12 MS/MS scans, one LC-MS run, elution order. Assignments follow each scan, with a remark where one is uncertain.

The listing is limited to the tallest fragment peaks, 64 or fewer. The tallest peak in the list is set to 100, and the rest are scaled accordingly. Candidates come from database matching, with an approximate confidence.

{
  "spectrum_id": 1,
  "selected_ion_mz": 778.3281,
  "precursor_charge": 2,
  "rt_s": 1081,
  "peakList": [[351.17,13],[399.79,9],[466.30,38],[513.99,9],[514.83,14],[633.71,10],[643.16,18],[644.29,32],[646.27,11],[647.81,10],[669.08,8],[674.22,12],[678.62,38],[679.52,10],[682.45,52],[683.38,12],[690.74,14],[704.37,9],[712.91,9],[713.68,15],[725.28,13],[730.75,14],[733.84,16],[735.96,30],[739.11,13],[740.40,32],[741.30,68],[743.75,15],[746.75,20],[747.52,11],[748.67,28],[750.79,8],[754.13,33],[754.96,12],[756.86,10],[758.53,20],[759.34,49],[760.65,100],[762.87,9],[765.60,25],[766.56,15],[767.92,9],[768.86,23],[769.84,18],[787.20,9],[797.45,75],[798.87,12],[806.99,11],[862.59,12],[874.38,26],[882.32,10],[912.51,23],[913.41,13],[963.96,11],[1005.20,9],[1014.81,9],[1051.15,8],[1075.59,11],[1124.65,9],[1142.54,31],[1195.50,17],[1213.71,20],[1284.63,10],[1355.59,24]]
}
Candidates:
- AEAAADDDN(+0.98)TDKYR	confident, 98%
Formula: C62H94N18O29 | Calculated mass: 1554.6434 Da | Precursor error: -1.1 ppm | Bond coverage: 7 of 13 | Protein match: Protein GrpE (grpE, A0AAC9QU23) | Taxon: Eubacterium limosum | Precursor neutral mass: 1554.642 Da
Fragment annotation: 466.30 = y3; 644.29 = b7; 678.62 = y12²⁺; 682.45 = y5; 683.38 = y5 isotope; 741.30 = b8-H2O; 759.34 = b8; 797.45 = y6; 874.38 = b9; 912.51 = y7; 913.41 = y7 isotope; 1142.54 = y9; 1284.63 = y11; 1355.59 = y12

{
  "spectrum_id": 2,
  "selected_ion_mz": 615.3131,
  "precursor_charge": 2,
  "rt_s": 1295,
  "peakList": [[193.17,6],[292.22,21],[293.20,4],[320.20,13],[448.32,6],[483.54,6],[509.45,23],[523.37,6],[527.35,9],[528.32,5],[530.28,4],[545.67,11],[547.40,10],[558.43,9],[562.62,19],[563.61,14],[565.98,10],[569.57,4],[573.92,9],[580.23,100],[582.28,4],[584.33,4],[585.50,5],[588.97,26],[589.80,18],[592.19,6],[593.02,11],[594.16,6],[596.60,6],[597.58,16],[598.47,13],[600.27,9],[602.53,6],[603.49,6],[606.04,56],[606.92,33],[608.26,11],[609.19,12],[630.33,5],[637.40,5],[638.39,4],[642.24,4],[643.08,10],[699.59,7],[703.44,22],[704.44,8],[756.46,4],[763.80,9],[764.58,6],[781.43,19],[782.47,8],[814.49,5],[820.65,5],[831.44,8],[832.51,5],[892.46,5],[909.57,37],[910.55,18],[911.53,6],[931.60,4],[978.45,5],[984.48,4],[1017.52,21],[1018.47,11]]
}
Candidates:
- VLN(+0.98)AQPMGGDVK	probable, 85%
- VLNAQ(+0.98)PMGGDVK	unlikely, 15%
Formula: C52H88N14O18S | Calculated mass: 1228.6122 Da | Precursor error: -0.4 ppm | Bond coverage: 5 of 11 | Protein match: Chaperone protein HtpG (htpG, A0AAC9W1V7) | Taxon: Eubacterium limosum | Precursor neutral mass: 1228.612 Da
Fragment annotation under the best match: 509.45 = b5-H2O or y10²⁺; 527.35 = b5; 565.98 = y11²⁺; 703.44 = y7; 704.44 = y7 isotope; 814.49 = y8-NH3; 831.44 = y8; 832.51 = y8 isotope; 984.48 = b10; 1017.52 = y10; 1018.47 = y10 isotope

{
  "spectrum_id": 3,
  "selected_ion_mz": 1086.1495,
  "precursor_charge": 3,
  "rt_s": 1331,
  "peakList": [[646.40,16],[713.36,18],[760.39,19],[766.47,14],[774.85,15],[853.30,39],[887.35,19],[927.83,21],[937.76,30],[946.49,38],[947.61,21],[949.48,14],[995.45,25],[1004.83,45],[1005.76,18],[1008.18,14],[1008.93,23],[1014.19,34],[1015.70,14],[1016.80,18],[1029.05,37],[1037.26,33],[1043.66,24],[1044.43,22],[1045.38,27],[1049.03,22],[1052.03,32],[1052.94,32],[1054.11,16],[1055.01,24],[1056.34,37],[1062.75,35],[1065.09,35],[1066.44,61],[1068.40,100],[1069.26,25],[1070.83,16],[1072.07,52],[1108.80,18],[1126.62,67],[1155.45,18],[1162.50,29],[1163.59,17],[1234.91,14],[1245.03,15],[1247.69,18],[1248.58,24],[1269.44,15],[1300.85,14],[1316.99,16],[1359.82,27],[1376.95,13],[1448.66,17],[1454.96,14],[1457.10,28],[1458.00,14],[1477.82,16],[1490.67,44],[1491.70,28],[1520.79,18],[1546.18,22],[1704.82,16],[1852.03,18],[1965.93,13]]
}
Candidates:
- TIQDEN(+0.98)STDKDTSDLDADKTDGEQIQDEK at M+1	unlikely, 35%
- TIQDENSTDKDTSDLDADKTDGEQIQDEK at M+2	unlikely, 30%
- TIQDENSTDKDTSDLDADKTDGEQ(+0.98)IQDEK at M+1	unlikely, 10%
- TIQDENSTDKDTSDLDADKTDGEQIQ(+0.98)DEK at M+1	unlikely, 10%
Protein match: Gram-positive cocci surface proteins LPxTG domain-containing protein (B2M23_16300, A0AAC9QWD2) | Taxon: Eubacterium limosum | Precursor neutral mass: 3255.427 Da (M+1 peak)
Fragment annotation under the best match: 760.39 = y6; 853.30 = y15²⁺; 946.49 = y8; 947.61 = y8 isotope; 995.45 = y18-H2O²⁺; 1004.83 = y18²⁺; 1037.26 = b28³⁺; 1155.45 = b21²⁺; 1162.50 = y10; 1163.59 = y10 isotope; 1248.58 = b11 or b23²⁺; 1457.10 = y26²⁺; 1490.67 = b27²⁺; 1546.18 = b28-H2O²⁺; 1704.82 = y15; 1965.93 = b18

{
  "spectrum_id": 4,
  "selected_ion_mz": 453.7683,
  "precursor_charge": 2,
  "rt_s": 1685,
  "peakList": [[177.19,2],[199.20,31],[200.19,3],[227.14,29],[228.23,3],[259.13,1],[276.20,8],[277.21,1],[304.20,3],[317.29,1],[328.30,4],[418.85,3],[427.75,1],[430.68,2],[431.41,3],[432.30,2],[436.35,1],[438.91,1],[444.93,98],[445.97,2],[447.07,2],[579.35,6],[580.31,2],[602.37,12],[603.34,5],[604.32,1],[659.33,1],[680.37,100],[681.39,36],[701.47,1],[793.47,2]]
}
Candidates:
- LITFN(+0.98)GLK	probable, 95%
Formula: C43H71N9O12 | Calculated mass: 905.5222 Da | Precursor error: -0.2 ppm | Bond coverage: 3 of 7 | Precursor neutral mass: 905.522 Da
Fragment annotation: 199.20 = a2; 227.14 = b2; 317.29 = y3; 328.30 = b3; 444.93 = p-H2O²⁺; 579.35 = y5; 580.31 = y5 isotope; 680.37 = y6; 681.39 = y6 isotope

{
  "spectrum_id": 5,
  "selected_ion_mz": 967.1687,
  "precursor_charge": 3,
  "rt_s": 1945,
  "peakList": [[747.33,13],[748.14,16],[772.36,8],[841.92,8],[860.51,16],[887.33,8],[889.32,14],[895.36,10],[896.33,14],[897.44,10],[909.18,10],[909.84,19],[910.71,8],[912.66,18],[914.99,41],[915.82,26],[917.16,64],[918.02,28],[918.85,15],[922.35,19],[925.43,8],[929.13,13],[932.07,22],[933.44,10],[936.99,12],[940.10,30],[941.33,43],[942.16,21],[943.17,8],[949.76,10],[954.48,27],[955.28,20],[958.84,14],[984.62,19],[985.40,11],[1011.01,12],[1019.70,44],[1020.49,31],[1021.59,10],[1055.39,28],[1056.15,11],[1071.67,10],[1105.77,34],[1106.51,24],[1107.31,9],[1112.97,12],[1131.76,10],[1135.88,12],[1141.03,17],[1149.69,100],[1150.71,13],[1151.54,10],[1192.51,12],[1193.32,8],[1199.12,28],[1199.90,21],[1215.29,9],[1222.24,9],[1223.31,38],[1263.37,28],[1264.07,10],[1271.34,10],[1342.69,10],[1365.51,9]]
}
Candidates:
- GIAMEVSTAASC(+57.02)LIGGSNAVIVKHPESAK at M+2	possible, 55%
- GIAMEVSTAASC(+57.02)LIGGSN(+0.98)AVIVKHPESAK at M+1	unlikely, 10%
Precursor neutral mass: 2898.484 Da (M+2 peak)
Fragment annotation under the best match: 747.33 = y15²⁺; 772.36 = b8-NH3; 895.36 = y8; 1019.70 = y20²⁺; 1055.39 = y21²⁺; 1105.77 = y22²⁺; 1263.37 = y25²⁺

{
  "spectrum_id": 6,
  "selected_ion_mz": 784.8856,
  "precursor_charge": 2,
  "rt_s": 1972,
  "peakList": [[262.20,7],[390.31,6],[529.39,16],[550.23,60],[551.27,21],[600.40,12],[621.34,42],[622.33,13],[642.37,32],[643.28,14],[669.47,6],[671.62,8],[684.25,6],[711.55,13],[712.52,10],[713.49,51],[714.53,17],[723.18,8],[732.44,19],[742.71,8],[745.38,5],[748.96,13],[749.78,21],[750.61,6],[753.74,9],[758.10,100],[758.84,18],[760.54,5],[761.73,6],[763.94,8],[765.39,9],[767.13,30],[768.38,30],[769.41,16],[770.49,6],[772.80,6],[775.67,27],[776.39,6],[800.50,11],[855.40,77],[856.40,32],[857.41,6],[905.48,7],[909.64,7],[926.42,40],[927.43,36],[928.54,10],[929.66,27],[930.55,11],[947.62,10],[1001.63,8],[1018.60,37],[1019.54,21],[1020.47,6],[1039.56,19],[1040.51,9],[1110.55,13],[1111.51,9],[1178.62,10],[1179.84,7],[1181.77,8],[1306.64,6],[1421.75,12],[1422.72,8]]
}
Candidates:
- IAMAAAIASFAC(+57.02)QDK at M+1	confident, 99%
Formula: C67H110N18O21S2 | Calculated mass: 1566.7534 Da | Bond coverage: 11 of 14 | Protein match: 3-phosphoshikimate 1-carboxyvinyltransferase (aroA, A0ABT5UR52) | Taxon: Eubacterium limosum | Precursor neutral mass: 1567.757 Da (M+1 peak)
Fragment annotation: 262.20 = y2; 390.31 = y3; 529.39 = b6; 550.23 = y4; 551.27 = y4 isotope; 621.34 = y5; 622.33 = y5 isotope; 642.37 = b7; 643.28 = b7 isotope; 713.49 = b8; 714.53 = b8 isotope; 768.38 = y6; 769.41 = y6 isotope; 775.67 = p-H2O²⁺; 800.50 = b9; 855.40 = y7; 856.40 = y7 isotope; 926.42 = y8; 947.62 = b10; 1018.60 = b11; 1019.54 = b11 isotope; 1039.56 = y9; 1040.51 = y9 isotope; 1110.55 = y10; 1111.51 = y10 isotope; 1178.62 = b12; 1181.77 = y11; 1306.64 = b13; 1421.75 = b14; 1422.72 = b14 isotope

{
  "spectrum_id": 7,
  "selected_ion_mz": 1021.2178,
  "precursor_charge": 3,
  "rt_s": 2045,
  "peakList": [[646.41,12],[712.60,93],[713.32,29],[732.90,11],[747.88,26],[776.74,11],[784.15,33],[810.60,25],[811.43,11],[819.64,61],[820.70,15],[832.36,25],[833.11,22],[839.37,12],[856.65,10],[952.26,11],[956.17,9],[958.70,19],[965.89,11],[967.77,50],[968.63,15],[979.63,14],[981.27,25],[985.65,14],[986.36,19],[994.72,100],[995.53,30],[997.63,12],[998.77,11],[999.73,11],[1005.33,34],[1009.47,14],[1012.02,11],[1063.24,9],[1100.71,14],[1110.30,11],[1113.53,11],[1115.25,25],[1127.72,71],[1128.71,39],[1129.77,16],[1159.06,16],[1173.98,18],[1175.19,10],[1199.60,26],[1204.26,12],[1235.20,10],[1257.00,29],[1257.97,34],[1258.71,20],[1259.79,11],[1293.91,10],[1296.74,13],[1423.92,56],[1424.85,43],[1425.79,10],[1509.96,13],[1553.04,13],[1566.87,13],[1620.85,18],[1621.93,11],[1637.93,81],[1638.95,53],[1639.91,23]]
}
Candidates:
- QFTEVTIQLAQHIGAPAQPVVSVGDVVEK at M+1	probable, 90%
Formula: C137H222N36O43 | Calculated mass: 3059.6291 Da | Bond coverage: 8 of 28 | Precursor neutral mass: 3060.632 Da (M+1 peak)
Fragment annotation: 646.41 = y6; 712.60 = y14²⁺; 747.88 = y15²⁺; 776.74 = y16²⁺; 784.15 = b14²⁺; 810.60 = b15-H2O²⁺; 819.64 = b15²⁺ or b7; 832.36 = y8; 958.70 = b18-H2O²⁺; 965.89 = y19²⁺; 967.77 = b18²⁺; 1115.25 = b21²⁺; 1127.72 = y11; 1128.71 = y11 isotope; 1159.06 = b22²⁺; 1423.92 = y14; 1424.85 = y14 isotope; 1509.96 = b13; 1566.87 = b14; 1637.93 = b15; 1638.95 = b15 isotope

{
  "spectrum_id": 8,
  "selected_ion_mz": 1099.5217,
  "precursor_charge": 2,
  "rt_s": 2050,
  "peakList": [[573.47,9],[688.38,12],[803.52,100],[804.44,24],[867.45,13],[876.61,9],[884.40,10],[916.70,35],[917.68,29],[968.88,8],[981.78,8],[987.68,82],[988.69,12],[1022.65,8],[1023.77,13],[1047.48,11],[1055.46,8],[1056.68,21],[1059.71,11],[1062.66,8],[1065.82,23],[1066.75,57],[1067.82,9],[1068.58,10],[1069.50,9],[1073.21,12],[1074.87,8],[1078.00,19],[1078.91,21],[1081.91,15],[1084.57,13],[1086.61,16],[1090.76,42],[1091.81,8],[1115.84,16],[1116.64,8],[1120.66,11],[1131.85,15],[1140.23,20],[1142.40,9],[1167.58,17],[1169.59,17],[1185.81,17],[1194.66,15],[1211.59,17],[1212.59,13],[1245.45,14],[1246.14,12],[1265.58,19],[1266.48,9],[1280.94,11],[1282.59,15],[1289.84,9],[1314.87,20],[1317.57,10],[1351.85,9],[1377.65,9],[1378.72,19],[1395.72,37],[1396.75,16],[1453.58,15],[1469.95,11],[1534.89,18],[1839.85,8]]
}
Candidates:
- QMFGAEGYEVVAIN(+0.98)DLTSPR	confident, 98%
Formula: C96H148N24O33S | Calculated mass: 2197.0361 Da | Precursor error: -3.3 ppm | Bond coverage: 10 of 19 | Protein match: Glyceraldehyde-3-phosphate dehydrogenase (gap, A0AAC9QQJ1) | Taxon: Eubacterium limosum | Precursor neutral mass: 2197.029 Da
Fragment annotation: 573.47 = y5; 688.38 = y6; 803.52 = y7; 804.44 = y7 isotope; 867.45 = b8-NH3; 884.40 = b8; 916.70 = y8; 987.68 = y9; 988.69 = y9 isotope; 1086.61 = y10; 1090.76 = p-H2O²⁺; 1185.81 = y11; 1194.66 = b11-NH3; 1211.59 = b11; 1212.59 = b11 isotope; 1265.58 = b12-NH3; 1266.48 = b12-NH3 isotope; 1282.59 = b12; 1314.87 = y12; 1377.65 = b13-H2O; 1378.72 = b13-NH3; 1395.72 = b13; 1396.75 = b13 isotope; 1534.89 = y14; 1839.85 = b17

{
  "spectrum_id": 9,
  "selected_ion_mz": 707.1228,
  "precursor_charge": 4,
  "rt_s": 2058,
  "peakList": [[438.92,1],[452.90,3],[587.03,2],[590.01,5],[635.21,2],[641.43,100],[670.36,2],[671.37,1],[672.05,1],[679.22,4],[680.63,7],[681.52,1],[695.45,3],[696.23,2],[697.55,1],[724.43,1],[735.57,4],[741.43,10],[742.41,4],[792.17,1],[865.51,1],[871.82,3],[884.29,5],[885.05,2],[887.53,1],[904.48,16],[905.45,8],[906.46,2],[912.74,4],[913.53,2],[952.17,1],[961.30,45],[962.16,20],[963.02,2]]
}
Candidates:
- VLQEAEAYPGPSLIIAYAPC(+57.02)INHGIK at M+1	probable, 90%
Formula: C129H202N32O37S | Calculated mass: 2823.4629 Da | Bond coverage: 6 of 25 | Protein match: Pyruvate:ferredoxin oxidoreductase (nifJ, A0AAC9W427) | Taxon: Eubacterium limosum | Precursor neutral mass: 2824.462 Da (M+1 peak)
Fragment annotation: 590.01 = y16³⁺; 641.43 = y18³⁺; 670.36 = b6; 671.37 = b6 isotope; 741.43 = b7; 742.41 = b7 isotope; 871.82 = y24³⁺; 884.29 = y16²⁺; 904.48 = b8; 905.45 = b8 isotope; 912.74 = y17²⁺; 961.30 = y18²⁺

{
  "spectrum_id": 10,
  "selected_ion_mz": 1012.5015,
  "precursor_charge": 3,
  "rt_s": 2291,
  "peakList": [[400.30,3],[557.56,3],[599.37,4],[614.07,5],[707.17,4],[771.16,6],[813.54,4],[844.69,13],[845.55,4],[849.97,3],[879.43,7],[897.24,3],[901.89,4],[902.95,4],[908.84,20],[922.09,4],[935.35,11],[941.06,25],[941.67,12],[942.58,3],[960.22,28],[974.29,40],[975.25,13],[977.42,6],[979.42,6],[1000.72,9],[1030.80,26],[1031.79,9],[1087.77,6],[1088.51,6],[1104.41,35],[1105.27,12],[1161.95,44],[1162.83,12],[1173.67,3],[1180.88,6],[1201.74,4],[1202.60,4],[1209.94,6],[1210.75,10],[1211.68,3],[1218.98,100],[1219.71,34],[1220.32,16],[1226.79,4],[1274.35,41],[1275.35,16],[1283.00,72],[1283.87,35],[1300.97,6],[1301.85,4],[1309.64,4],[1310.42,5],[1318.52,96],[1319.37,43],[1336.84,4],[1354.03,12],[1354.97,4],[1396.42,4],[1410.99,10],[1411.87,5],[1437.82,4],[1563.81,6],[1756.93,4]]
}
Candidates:
- VDGGAAQNDFLMQFQADILNC(+57.02)NVIRPK at M+1	likely, 75%
- VDGGAAQNDFLMQFQ(+0.98)ADILNC(+57.02)NVIRPK	unlikely, 10%
- VDGGAAQNDFLMQ(+0.98)FQADILNC(+57.02)NVIRPK	unlikely, 5%
Precursor neutral mass: 3034.483 Da (M+1 peak)
Fragment annotation under the best match: 599.37 = b7; 614.07 = y10²⁺; 707.17 = y12²⁺; 771.16 = y13²⁺; 844.69 = y14²⁺; 908.84 = y15²⁺; 922.09 = y24³⁺; 941.06 = y25³⁺; 974.29 = y16²⁺; 979.42 = y26³⁺; 1000.72 = y8; 1030.80 = y17²⁺; 1088.51 = b11; 1104.41 = y18²⁺; 1161.95 = y19²⁺; 1218.98 = y20²⁺; 1219.71 = b12; 1226.79 = y10; 1283.00 = y21²⁺; 1318.52 = y22²⁺ or b24²⁺; 1354.03 = y23²⁺; 1396.42 = b25²⁺; 1410.99 = y25²⁺

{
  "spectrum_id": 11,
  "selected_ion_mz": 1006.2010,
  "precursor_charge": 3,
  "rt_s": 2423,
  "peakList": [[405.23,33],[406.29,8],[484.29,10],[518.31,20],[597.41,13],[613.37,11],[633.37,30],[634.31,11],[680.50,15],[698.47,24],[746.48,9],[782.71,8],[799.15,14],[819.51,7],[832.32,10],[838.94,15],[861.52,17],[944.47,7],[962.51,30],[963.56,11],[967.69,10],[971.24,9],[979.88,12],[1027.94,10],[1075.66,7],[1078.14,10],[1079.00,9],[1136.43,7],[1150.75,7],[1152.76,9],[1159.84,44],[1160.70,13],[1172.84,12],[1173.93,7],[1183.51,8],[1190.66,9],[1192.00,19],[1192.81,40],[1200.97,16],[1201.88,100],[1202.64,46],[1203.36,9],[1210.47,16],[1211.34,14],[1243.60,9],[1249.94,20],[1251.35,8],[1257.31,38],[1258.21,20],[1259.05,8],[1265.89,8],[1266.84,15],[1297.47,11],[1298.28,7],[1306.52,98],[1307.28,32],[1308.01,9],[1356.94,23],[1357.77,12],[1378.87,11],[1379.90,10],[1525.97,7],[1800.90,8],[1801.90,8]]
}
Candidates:
- IISGILTPTAGQILFDGQDITDLDITER at M+1	confident, 99%
Formula: C133H219N33O46 | Calculated mass: 3014.5812 Da | Bond coverage: 17 of 27 | Protein match: ABC transporter ATP-binding protein (B2M23_00710, A0AAC9QR59) | Taxon: Eubacterium limosum | Precursor neutral mass: 3015.581 Da (M+1 peak)
Fragment annotation: 405.23 = y3; 406.29 = y3 isotope; 484.29 = b5; 518.31 = y4; 597.41 = b6; 633.37 = y5; 634.31 = y5 isotope; 680.50 = b7-H2O; 698.47 = b7; 746.48 = y6; 819.51 = y14²⁺; 861.52 = y7; 944.47 = y8-H2O; 962.51 = y8; 963.56 = y8 isotope; 967.69 = b10; 971.24 = b19²⁺; 1027.94 = b20²⁺; 1075.66 = y9; 1078.14 = b21²⁺; 1150.75 = y21-H2O²⁺; 1152.76 = b12; 1159.84 = y21²⁺; 1190.66 = y10; 1210.47 = y22²⁺; 1249.94 = b24²⁺; 1265.89 = b13; 1266.84 = y23²⁺; 1297.47 = b25-H2O²⁺; 1306.52 = b25²⁺; 1356.94 = b26²⁺; 1378.87 = b14; 1379.90 = b14 isotope; 1525.97 = b15

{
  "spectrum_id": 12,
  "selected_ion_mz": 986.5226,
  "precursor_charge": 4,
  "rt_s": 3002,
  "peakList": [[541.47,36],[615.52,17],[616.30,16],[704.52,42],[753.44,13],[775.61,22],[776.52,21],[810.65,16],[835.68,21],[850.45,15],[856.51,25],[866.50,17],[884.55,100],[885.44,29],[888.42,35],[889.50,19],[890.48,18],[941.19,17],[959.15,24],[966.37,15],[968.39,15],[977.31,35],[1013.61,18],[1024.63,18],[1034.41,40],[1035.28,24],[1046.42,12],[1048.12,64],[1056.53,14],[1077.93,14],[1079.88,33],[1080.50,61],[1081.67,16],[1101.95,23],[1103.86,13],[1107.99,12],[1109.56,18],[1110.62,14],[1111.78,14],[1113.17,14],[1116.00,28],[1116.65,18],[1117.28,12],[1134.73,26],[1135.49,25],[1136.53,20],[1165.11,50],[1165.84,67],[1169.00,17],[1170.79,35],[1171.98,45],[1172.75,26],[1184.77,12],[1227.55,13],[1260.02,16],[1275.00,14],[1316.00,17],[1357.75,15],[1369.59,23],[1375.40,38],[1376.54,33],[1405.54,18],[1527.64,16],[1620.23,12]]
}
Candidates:
- TGVLDGDLIPVLC(+57.02)TSAVQNIGVETLENMIIAYLPSPK at M+2	likely, 80%
Precursor neutral mass: 3942.061 Da (M+2 peak)
Fragment annotation: 541.47 = y5; 704.52 = y6; 753.44 = b8-H2O; 775.61 = y7; 856.51 = a9 or b17²⁺; 866.50 = b9-H2O; 884.55 = b9; 885.44 = b9 isotope; 888.42 = y8; 889.50 = y8 isotope; 977.31 = b19²⁺; 1034.41 = b20²⁺; 1080.50 = b11; 1081.67 = b11 isotope; 1116.00 = y20²⁺; 1165.11 = y21²⁺; 1227.55 = b24²⁺; 1357.75 = y12-H2O; 1405.54 = b27²⁺; 1527.64 = b29²⁺

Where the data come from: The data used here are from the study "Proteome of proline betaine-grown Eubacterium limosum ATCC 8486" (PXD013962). The sample comes from Eubacterium limosum. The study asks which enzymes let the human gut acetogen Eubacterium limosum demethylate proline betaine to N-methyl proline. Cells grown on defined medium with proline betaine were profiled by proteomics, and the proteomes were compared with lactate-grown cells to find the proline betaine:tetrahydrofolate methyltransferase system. Proteolysis was carried out with trypsin. The mass spectrometer was Orbitrap Fusion. The fragment scans are low resolution (about ±0.5 m/z).